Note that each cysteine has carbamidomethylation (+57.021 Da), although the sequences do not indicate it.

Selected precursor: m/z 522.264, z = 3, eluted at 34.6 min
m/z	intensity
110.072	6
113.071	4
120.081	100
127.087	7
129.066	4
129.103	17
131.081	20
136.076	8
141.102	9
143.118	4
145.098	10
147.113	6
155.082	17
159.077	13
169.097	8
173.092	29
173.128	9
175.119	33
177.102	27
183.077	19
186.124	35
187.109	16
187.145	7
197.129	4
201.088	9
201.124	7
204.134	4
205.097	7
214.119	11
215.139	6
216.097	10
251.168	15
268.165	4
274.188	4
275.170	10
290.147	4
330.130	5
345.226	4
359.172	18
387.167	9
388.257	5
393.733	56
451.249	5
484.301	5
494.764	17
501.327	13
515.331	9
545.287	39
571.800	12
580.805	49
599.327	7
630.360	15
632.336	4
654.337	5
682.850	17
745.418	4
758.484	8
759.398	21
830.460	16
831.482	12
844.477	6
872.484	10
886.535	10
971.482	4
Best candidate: EAGFATSDGLDAVRR
Probability correct: 99%
Alternative assignments: none
Modified residues: none | Elemental formula: C65H105N21O24 | Explained intensity: 54% | Precursor neutral mass: 1563.770 Da
Interpreted peaks:
m/z 120.081: imm F
m/z 129.066: int AG
m/z 173.092: a2
m/z 175.119: y1
m/z 177.102: int GF-CO
m/z 183.077: b2-H2O
m/z 201.088: b2
m/z 205.097: int GF
m/z 251.168: y4²⁺
m/z 387.167: b4-H2O
m/z 393.733: y7²⁺
m/z 451.249: y8²⁺
m/z 484.301: y4-NH3
m/z 494.764: y9²⁺
m/z 501.327: y4
m/z 545.287: y10²⁺
m/z 571.800: y11-H2O²⁺
m/z 580.805: y11²⁺
m/z 599.327: y5-NH3
m/z 654.337: y12²⁺
m/z 682.850: y13²⁺

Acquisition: The sample under study is from Streptomyces peucetius subsp. caesius. The proteins underwent trypsin digestion. Mass spectrometer: Q Exactive HF. Fragmentation method: HCD.